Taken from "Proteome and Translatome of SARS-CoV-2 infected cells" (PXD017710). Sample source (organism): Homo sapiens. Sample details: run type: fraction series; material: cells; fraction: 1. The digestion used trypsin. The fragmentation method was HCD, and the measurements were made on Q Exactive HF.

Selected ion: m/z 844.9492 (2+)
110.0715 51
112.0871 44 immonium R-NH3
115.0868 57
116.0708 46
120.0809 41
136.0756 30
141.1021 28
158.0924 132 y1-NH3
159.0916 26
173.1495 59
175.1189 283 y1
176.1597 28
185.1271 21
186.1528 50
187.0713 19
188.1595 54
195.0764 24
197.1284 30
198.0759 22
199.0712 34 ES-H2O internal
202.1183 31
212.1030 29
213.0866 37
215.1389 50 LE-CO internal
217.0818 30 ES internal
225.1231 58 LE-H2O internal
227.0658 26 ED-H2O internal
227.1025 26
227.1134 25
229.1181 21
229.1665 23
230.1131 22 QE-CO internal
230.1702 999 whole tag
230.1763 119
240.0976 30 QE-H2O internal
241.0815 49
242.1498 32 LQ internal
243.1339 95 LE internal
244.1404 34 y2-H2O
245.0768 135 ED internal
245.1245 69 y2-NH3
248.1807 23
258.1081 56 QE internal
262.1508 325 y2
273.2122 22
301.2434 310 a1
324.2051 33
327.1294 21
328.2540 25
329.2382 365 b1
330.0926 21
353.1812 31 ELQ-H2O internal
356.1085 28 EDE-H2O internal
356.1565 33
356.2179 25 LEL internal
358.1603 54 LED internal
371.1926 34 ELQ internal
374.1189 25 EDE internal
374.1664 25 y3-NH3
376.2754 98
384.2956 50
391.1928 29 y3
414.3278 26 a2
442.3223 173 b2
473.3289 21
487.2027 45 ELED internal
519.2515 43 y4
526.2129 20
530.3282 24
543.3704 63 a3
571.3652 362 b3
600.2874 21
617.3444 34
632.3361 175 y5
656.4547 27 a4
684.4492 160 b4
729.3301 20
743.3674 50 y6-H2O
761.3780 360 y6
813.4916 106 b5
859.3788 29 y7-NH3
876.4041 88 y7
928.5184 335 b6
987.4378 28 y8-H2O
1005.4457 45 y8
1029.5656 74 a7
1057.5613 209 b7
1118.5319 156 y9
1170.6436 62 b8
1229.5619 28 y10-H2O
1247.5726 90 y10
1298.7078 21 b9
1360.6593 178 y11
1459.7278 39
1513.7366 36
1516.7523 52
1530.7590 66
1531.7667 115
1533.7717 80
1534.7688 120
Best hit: (+229.16)-VLELEDELQESR
Estimated confidence: 0.99
Precursor error: +0.4 ppm
Cleavages seen: 11 of 11
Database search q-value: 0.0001
Taxon: Homo sapiens
Observed mass: 1687.884 Da
Order not fixed by the main ion series: none